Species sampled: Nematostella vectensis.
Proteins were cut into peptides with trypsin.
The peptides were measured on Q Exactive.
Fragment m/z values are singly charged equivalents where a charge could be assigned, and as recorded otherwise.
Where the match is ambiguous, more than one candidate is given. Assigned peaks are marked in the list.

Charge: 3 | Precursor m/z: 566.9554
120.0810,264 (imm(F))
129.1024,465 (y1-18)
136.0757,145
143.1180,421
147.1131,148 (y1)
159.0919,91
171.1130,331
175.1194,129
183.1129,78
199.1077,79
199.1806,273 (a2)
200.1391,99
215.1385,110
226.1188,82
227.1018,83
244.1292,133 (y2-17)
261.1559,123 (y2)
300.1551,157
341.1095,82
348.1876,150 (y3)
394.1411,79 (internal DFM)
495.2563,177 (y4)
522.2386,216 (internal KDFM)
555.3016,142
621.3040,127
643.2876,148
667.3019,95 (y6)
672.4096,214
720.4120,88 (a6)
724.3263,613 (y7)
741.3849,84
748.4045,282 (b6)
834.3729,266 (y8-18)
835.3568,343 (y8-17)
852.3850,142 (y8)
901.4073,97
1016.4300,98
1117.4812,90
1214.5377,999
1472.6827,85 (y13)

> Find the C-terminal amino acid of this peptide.
K (lysine).

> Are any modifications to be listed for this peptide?
The answer is no.

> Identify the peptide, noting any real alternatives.
IIKDFMVQGGDFSNK
Match probability: 0.99

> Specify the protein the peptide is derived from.
Peptidyl-prolyl cis-trans isomerase D (NEMVEDRAFT_v1g103092, A7S3C4), residues 76 to 90.